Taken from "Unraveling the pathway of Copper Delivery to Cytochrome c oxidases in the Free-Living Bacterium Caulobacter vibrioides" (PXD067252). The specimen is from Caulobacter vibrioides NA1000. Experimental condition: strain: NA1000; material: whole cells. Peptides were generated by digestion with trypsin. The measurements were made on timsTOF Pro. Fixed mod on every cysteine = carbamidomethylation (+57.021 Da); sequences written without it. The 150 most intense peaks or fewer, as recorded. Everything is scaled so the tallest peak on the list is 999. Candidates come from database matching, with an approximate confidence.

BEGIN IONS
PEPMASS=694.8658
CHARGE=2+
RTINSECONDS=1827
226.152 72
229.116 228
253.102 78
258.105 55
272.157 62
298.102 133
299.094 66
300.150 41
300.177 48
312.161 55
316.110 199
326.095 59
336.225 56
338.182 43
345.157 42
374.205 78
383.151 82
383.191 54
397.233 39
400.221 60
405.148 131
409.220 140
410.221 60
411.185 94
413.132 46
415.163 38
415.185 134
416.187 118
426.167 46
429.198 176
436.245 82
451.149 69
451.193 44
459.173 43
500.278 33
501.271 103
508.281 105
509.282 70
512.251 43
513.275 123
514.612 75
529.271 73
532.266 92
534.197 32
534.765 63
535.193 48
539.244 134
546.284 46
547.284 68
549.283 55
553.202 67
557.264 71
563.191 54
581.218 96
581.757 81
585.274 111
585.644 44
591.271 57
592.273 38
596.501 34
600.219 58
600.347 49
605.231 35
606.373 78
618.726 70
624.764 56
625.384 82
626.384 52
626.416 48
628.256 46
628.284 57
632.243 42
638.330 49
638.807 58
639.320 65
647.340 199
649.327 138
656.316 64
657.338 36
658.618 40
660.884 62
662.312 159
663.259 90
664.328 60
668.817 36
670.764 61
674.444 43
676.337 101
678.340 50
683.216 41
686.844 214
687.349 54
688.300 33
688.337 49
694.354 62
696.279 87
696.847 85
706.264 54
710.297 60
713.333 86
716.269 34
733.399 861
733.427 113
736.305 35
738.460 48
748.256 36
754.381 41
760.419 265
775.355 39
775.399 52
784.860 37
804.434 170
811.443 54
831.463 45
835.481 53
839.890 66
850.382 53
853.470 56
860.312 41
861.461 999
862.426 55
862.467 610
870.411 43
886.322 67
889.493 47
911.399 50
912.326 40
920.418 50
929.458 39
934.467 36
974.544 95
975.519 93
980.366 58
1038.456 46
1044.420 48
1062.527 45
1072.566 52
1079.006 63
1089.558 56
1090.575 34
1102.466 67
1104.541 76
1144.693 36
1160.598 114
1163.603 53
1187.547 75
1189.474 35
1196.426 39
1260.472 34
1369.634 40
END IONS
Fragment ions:
| m/z | ion |
|---|---|
| 338.182 | y(2) +YR |
| 409.220 | y(3) +A |
| 508.281 | y(4) +V |
| 733.399 | y(6) +PQ |
| 804.434 | y(7) +A |
| 861.461 | y(8) +G |
| 974.544 | y(9) +I |
| 1089.558 | y(10) +N[+0.9840] |
| 1160.598 | y(11) +A |
| 229.116 | b(2) +VE |
| 300.150 | b(3) +A |
| 415.185 | b(4) +N[+0.9840] |
| 656.316 | b(7) +IGA |
| 272.157 | a(3) |
| 429.198 | internal EAN[+0.9840]I |
| 410.221 | y(3) M+1 |
| 509.282 | y(4) M+1 |
| 862.467 | y(8) M+1 |
Suggested sequence: VEAN[+0.9840]IGAPQVAYR
Confidence: 0.98
Modifications: deamidation on N4
Error: +5.4 ppm
From protein: Elongation factor G (fusA, B8H414)
Location: 472-484
Species: Caulobacter vibrioides
Residues the ladder does not order: V1-E2, P8-Q9, Y12-R13